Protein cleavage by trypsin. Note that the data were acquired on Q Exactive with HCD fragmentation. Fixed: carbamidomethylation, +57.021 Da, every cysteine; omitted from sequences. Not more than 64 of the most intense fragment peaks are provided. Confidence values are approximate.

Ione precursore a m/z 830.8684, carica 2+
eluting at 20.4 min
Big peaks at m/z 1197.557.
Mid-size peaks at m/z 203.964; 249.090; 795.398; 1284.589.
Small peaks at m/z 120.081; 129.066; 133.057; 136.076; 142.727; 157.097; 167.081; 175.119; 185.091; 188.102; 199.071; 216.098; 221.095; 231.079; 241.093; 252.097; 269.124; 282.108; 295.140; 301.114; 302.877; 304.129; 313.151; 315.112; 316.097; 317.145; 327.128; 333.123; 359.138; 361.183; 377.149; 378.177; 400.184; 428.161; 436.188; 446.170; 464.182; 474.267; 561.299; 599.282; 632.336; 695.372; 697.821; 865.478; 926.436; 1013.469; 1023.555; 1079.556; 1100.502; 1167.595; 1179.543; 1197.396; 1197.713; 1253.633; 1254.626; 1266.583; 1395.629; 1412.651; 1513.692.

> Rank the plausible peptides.
1. M[+15.9949]TQSPSSMYASLGER (confident)

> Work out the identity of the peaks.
{"imm Y": 136.076, "y1": 175.119, "b2-CH4SO": 185.091, "internal QS-CO": 188.102, "internal QS": 216.098, "a2": 221.095, "b2-H2O": 231.079, "b2": 249.090, "b3-CH4SO": 313.151, "internal TQS": 317.145, "b3-H2O": 359.138, "y3": 361.183, "b3": 377.149, "b4-CH4SO": 400.184, "a4": 436.188, "b4-H2O": 446.170, "b4": 464.182, "y4": 474.267, "y5": 561.299, "y11 2+": 599.282, "y6": 632.336, "y13-H2O 2+": 697.821, "y7": 795.398, "y8": 926.436, "y9": 1013.469, "y10": 1100.502, "y11-H2O": 1179.543, "y11": 1197.557, "y12-H2O": 1266.583, "y12": 1284.589, "y13-NH3": 1395.629, "y13": 1412.651, "y14": 1513.692}

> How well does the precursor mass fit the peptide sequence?
From the calculated m/z, 830.8689, an error of -0.6 ppm follows.

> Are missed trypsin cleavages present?
None present.

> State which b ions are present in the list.
b2, b3 and b4.